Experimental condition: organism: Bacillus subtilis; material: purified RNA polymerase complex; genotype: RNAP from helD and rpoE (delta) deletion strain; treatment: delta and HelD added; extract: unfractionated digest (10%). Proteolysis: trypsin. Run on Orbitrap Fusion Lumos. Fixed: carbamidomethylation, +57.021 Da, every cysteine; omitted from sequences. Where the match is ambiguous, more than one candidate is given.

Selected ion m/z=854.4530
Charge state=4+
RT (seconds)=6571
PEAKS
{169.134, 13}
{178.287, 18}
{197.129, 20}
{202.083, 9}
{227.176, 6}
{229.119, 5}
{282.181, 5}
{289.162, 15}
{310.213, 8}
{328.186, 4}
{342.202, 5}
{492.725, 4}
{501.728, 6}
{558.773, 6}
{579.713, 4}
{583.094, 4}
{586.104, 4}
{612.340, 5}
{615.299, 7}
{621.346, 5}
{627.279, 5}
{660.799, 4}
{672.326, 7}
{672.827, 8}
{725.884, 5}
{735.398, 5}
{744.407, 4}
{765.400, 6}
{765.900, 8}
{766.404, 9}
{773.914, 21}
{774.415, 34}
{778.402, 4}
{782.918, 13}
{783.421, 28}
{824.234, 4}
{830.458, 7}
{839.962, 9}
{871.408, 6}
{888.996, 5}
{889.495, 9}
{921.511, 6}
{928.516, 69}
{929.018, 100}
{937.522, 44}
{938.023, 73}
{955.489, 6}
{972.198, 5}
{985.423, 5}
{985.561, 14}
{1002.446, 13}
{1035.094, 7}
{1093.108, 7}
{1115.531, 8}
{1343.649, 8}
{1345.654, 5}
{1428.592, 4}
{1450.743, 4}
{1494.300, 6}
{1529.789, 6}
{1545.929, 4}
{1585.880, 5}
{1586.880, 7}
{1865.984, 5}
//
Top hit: NSGNKPSWMILDVLPIIPPEIRPMAQLDGGR
Estimated confidence: 0.90
Runners-up: nothing close
Calculated monoisotopic mass: 3413.7952 Da
Precursor error: -3.6 ppm
Bonds covered: 8 of 30
Neutral mass: 3413.783 Da
Order not fixed by the main ion series: N1-S2, G3-K5, P6-W8, L11-D12, V13-L14, P15-D28, G29-R31
Interpreted peaks: 202.083 (b2), 289.162 (y3), 492.725 (b9-H2O++), 501.728 (b9++), 672.326 (b12++), 672.827 (b12++ 13C), 778.402 (b14++), 871.408 (b8), 921.511 (y17-H2O++), 972.198 (y26+++), 985.423 (b9-NH3), 1002.446 (b9), 1115.531 (b10), 1343.649 (b12)